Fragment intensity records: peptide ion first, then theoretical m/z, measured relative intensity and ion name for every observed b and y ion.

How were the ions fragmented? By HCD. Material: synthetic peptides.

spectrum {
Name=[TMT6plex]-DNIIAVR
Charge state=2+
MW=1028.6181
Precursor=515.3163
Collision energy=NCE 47
mz	abundance	ion
459.240	999	b2
175.119	979	y1
572.324	939	b3
685.408	490	b4
345.197	260	b1
756.445	120	b5
458.309	80	y4
274.187	60	y2
571.393	30	y5
}

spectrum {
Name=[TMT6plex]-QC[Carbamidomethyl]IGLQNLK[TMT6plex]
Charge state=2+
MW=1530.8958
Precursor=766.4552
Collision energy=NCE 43
mz	abundance	ion
358.229	999	b1
518.259	909	b2
688.365	569	b4
376.276	529	y1
631.344	300	b3
801.449	180	b5
489.360	120	y2
929.508	120	b6
901.567	80	y6
1043.551	80	b7
731.461	60	y4
844.545	30	y5
}

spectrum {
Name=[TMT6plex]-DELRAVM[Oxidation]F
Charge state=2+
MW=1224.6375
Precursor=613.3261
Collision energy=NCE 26
mz	abundance	ion
530.787	999	b7++
474.240	829	b2
313.122	609	y2
345.197	599	b1
752.412	460	y6
372.216	440	b4++
457.269	410	b6++
881.455	260	y7
407.735	210	b5++
166.086	130	y1
587.324	120	b3
412.190	80	y3
913.530	60	b6
639.328	40	y5
483.227	30	y4
}

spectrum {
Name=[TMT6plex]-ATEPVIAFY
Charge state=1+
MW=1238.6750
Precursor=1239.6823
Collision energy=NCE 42
mz	abundance	ion
531.298	999	b3
301.207	869	b1
402.255	719	b2
628.350	699	b4
727.419	340	b5
840.503	70	b6
329.150	30	y2
182.081	20	y1
911.540	10	b7
}

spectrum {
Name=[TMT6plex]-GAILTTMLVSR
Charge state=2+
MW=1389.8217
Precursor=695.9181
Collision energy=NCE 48
mz	abundance	ion
471.313	999	b3
358.229	919	b2
175.119	689	y1
584.397	589	b4
287.192	549	b1
786.492	390	b6
685.445	370	b5
262.151	190	y2
361.219	90	y3
807.439	80	y7
917.533	80	b7
474.303	70	y4
920.523	70	y8
605.344	60	y5
706.392	60	y6
1033.607	20	y9
}

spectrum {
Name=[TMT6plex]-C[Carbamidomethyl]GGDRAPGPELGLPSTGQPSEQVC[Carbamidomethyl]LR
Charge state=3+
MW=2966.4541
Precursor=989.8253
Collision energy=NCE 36
mz	abundance	ion
698.846	999	b12++
988.488	975	y8
990.494	828	b18++
1458.701	779	y13
755.388	682	b13++
613.793	402	b10++
175.119	305	y1
1173.568	244	y10
1175.103	231	y22++
619.271	195	b4
388.190	183	b5++
675.361	183	y5
729.854	183	y13++
1509.768	183	b13
1361.648	171	y12
1396.684	171	b12
670.335	158	b11++
984.496	158	y18++
847.430	122	b15++
891.435	122	y7
1274.616	122	y11
926.465	110	b17++
1289.638	110	y25++
1116.547	97	y9
1226.578	97	b10
390.201	85	b1
448.234	85	y3
494.748	85	y8++
804.403	85	y6
1397.178	85	b25++
547.302	73	y4
803.914	73	b14++
897.954	73	b16++
1147.058	73	b21++
1211.087	73	b22++
1628.806	73	y15
775.372	61	b5
786.396	61	y14++
846.409	61	b6
1741.890	61	y16
288.203	49	y2
423.708	49	b6++
1261.127	49	y24++
1339.663	49	b11
549.272	37	b9++
871.449	37	y16++
1000.483	37	b8
447.222	24	b2
}

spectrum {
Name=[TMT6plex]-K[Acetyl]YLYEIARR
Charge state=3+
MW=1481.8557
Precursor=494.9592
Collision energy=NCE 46
mz	abundance	ion
400.276	999	b1
175.119	569	y1
563.339	519	b2
676.423	170	b3
258.174	100	y4++
402.257	60	y3
200.642	50	b1++
515.341	40	y4
404.227	30	y6++
839.486	30	b4
201.632	20	y3++
542.301	20	y8++
644.384	20	y5
968.529	20	b5
322.696	10	y5++
460.769	10	y7++
807.447	10	y6
}

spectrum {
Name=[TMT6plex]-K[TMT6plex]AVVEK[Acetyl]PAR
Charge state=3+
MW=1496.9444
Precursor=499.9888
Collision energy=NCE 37
mz	abundance	ion
175.119	999	y1
578.379	989	b6++
493.326	619	b5++
379.270	490	b3++
329.736	420	b2++
741.425	420	y6
428.805	350	b4++
513.314	300	y4
294.218	270	b1++
911.531	270	y8
343.209	240	y3
840.494	240	y7
662.424	230	b8++
642.357	210	y5
321.682	110	y5++
}

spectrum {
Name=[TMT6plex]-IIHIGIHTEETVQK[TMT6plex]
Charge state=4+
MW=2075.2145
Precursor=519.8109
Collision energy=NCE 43
mz	abundance	ion
376.276	999	y1
504.334	879	y2
456.338	739	b2
593.397	500	b3
343.254	420	b1
382.255	400	b5++
763.503	340	b5
876.587	330	b6
297.202	310	b3++
507.327	220	b7++
438.797	150	b6++
603.403	140	y3
622.372	140	b9++
706.481	120	b4
686.893	90	b10++
415.250	80	b9+++
372.236	70	b8+++
557.850	70	b8++
353.744	60	b4++
338.553	40	b7+++
}

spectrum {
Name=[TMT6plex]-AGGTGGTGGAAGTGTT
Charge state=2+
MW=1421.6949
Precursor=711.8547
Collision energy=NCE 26
mz	abundance	ion
987.506	999	b11
916.469	799	b10
1044.527	370	b12
1145.575	350	b13
436.204	250	y5
507.241	240	y6
845.431	220	b9
731.389	210	b7
221.113	190	y2
1202.596	180	b14
788.410	150	b8
379.182	100	y4
630.341	100	b6
516.298	90	b4
278.135	60	y3
120.066	50	y1
301.207	50	b1
692.321	50	y9
578.278	40	y7
635.299	30	y8
358.229	20	b2
415.250	20	b3
793.369	10	y10
907.412	10	y12
}